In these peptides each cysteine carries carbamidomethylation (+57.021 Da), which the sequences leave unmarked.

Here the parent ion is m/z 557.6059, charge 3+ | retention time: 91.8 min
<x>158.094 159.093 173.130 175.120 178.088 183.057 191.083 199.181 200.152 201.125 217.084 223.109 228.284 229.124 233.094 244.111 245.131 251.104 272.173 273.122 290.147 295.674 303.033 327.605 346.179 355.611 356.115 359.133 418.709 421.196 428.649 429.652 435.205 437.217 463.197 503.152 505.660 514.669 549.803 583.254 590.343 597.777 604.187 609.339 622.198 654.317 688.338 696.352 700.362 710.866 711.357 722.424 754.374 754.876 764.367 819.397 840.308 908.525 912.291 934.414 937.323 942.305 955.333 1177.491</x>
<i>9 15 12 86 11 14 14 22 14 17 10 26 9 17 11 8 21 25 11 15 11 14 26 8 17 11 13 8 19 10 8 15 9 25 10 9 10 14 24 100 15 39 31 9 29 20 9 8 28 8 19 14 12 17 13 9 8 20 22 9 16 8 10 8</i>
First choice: YSLIGWDMDTTGRR - high, 99%
Modified residues: none
Elemental formula: C72H111N21O23S
Calculated monoisotopic mass: 1669.7882 Da
Bonds covered: 7 of 13
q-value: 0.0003
Protein: Exuperantia (692812, Q2F6A0)
Species: Bombyx mori
Neutral mass: 1669.796 Da
Stretches of unproven order: G5-D7, M8-D9, T10-R13
Fragment ions:
- y1+, 175.120
- y5+, 590.343
- y5++, 295.674
- y7++, 418.709
- y10++, 597.777
- y11++, 654.317
- y12++, 710.866
- y13++, 754.374
- b2+, 251.104
- y1-NH3+, 158.094
- y6-NH3+, 688.338
- y7-NH3+, 819.397
- y8-NH3+, 934.414
- b2-H2O+, 233.094
- b3-H2O+, 346.179
- a2+, 223.109
- immonium W, 159.093
- y13++ 13C, 754.876

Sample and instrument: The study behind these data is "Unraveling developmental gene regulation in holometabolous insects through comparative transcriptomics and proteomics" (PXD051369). The material is from Bombyx mori. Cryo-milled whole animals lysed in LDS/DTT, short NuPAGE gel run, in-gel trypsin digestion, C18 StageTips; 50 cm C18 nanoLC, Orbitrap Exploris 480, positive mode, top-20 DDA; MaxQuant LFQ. Recorded for this sample: material: whole animal; time: egg, freshly laid (white); stage: egg. The proteins underwent trypsin digestion. MS instrument: Orbitrap Exploris 480 | fragmentation: HCD.